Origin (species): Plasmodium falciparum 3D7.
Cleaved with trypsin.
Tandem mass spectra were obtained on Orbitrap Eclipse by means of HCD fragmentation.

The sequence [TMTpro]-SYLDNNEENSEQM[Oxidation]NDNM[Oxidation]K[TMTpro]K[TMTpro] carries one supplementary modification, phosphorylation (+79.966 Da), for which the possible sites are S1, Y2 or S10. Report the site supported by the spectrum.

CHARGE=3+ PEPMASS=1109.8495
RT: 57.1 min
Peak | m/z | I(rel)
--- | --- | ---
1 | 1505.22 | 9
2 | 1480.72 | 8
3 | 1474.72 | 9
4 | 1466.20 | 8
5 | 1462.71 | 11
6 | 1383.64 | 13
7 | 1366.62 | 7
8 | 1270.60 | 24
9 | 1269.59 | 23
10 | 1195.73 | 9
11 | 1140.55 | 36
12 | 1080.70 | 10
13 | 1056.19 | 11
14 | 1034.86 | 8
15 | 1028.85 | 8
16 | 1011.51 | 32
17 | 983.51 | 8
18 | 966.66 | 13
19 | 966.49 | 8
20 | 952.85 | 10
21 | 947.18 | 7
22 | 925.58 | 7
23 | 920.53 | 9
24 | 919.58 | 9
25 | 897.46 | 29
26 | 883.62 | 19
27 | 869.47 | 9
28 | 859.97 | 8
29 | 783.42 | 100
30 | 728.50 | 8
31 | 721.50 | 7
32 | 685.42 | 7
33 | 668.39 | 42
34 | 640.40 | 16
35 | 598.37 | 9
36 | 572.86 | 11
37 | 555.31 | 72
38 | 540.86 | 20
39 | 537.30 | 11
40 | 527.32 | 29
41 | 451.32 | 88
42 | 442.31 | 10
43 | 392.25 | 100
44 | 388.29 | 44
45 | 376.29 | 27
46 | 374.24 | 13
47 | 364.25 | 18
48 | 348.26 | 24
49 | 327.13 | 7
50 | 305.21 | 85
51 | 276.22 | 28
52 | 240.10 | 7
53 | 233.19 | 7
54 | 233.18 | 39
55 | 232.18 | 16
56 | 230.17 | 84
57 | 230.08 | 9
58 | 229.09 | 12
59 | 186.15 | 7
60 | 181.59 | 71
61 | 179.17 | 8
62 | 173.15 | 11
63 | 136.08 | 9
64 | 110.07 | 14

S10 accounts for b2 at 555.31, b3 at 668.39 and b4 at 783.42, which Y2 cannot do. Modification at S10 explains b1 at 392.25, b2 at 555.31 and b4 at 783.42; modification at S1 does not. It sits on S10: [TMTpro]-SYLDNNEENS[Phospho]EQM[Oxidation]NDNM[Oxidation]K[TMTpro]K[TMTpro].

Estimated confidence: secure
Peaks accounted for:
  451.32 y1
  883.62 y2
  442.31 y2++
  572.86 y4++
  392.25 b1
  555.31 b2
  668.39 b3
  783.42 b4
  897.46 b5
  1011.51 b6
  1140.55 b7
  1269.59 b8
  1383.64 b9
  966.66 y3-CH4SO
  1080.70 y4-CH4SO
  540.86 y4-CH4SO++
  1195.73 y5-CH4SO
  537.30 b2-H2O
  1366.62 b9-NH3
  364.25 a1
  527.32 a2
  640.40 a3
  869.47 a5
  983.51 a6
  229.09 int NN
  230.08 int DN
  136.08 imm. Y
  305.21 whole tag
  1270.60 b8 M+1